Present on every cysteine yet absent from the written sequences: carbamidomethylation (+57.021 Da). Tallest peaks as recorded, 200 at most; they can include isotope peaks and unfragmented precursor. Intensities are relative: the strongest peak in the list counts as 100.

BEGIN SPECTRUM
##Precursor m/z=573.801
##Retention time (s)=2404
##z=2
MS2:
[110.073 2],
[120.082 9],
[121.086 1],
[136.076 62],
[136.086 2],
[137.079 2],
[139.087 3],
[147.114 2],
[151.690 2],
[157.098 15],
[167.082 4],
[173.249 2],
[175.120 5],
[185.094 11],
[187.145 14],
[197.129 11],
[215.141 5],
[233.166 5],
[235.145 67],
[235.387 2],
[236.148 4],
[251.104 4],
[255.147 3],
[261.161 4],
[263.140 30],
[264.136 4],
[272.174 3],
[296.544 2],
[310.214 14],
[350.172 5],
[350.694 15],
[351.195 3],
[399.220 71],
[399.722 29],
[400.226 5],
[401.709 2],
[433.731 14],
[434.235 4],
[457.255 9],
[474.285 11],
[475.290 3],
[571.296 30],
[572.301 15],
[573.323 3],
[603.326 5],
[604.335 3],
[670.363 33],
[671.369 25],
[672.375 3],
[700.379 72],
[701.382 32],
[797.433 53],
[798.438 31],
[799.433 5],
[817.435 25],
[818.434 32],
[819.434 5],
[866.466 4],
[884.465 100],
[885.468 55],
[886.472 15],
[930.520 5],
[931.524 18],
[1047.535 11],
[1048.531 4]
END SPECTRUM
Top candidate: VYSPPEWIR 99%
Chemical formula: C55H79N13O14 | Calculated mass: 1145.5869 Da | Bond coverage: 7 of 8 | Precursor neutral mass: 1145.587 Da | Residues whose order the peaks leave open: W7-I8
Fragment matches:
* 136.076 = Imm-Y
* 137.079 = Imm-Y isotope
* 157.098 = internal SP-CO
* 167.082 = internal SP-H2O
* 175.120 = y1
* 185.094 = internal SP
* 235.145 = a2
* 236.148 = a2 isotope
* 251.104 = internal YS
* 263.140 = b2
* 350.172 = b3
* 350.694 = y5++
* 351.195 = y5++ isotope
* 399.220 = y6++
* 399.722 = y6++ isotope
* 400.226 = y6++ 2nd isotope
* 433.731 = y7-H2O++
* 434.235 = y7-H2O++ isotope
* 457.255 = y3-NH3
* 474.285 = y3
* 475.290 = y3 isotope
* 603.326 = y4
* 604.335 = y4 isotope
* 700.379 = y5
* 701.382 = y5 isotope
* 797.433 = y6
* 798.438 = y6 isotope
* 884.465 = y7
* 885.468 = y7 isotope
* 886.472 = y7 2nd isotope
* 1047.535 = y8
* 1048.531 = y8 isotope

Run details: Species of origin: Homo sapiens. Digestion of the proteins employed trypsin. Fragmentation by HCD.